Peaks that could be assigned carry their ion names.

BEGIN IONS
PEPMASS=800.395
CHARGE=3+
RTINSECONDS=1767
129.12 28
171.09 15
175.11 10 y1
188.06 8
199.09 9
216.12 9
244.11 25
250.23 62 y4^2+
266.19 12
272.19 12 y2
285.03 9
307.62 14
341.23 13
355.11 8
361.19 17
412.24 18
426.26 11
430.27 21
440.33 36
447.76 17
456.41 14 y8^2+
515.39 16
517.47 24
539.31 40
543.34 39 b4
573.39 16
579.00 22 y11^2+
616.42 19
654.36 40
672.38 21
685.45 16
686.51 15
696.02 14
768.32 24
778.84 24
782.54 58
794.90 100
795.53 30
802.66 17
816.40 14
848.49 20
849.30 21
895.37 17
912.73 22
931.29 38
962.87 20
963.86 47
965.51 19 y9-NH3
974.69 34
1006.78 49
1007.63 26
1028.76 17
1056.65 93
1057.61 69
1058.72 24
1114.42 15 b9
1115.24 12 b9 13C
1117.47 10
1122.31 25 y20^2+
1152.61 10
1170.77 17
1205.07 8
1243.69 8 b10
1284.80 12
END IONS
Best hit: RVTWNLQESESSAPAEDRAPR
Match confidence: 99%
Theoretical neutral mass: 2398.1625 Da; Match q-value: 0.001; Measured neutral mass: 2398.163 Da

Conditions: The biological source of the sample is Homo sapiens. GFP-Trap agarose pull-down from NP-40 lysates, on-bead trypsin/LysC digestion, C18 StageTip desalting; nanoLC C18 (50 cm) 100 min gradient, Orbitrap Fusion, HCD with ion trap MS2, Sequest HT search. Conditions of this sample: strain: HEK293T; material: cells; extract: GFP-Trap immunoprecipitate, on-bead tryptic digest. Proteins were subjected to digestion with trypsin. The instrument in this experiment was Orbitrap Fusion; ions were fragmented by HCD. The fragment scans are low resolution (about ±0.5 m/z).